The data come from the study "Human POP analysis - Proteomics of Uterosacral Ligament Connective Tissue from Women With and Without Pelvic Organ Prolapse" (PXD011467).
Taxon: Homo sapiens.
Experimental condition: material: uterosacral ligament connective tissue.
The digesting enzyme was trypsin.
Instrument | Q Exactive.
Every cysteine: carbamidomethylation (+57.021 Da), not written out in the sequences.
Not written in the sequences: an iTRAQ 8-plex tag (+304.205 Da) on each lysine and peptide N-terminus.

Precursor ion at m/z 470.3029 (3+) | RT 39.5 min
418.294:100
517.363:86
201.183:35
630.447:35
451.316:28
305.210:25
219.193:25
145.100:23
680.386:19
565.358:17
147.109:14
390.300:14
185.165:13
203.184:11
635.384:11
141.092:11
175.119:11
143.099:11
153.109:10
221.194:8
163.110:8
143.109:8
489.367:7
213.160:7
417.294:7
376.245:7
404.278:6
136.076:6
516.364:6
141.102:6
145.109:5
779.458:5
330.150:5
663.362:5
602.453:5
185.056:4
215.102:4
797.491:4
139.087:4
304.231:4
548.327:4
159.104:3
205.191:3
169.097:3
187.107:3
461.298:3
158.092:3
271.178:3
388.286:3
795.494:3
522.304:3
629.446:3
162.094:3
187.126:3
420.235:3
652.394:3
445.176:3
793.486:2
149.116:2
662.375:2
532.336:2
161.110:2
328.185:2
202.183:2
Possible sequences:
#1 IVLVDNK [0.99]
Formula: C50[13C]14H113N15[15N]2O17 | Cleavages seen: 6 of 6 | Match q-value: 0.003 | Source protein: Immunoglobulin J chain (JCHAIN, P01591) | Protein positions: 28-34
Fragment matches: 451.316 y1 +K, 565.358 y2 +N, 680.386 y3 +D, 779.458 y4 +V, 418.294 b1 +I, 517.363 b2 +V, 630.447 b3 +L, 548.327 y2-NH3, 662.375 y3-H2O, 663.362 y3-NH3, 390.300 a1, 489.367 a2, 602.453 a3, 185.165 int(VL-CO), 187.107 int(VD-CO), 213.160 int(VL), 215.102 int(VD), 328.185 int(LVD), 305.210 cleaved tag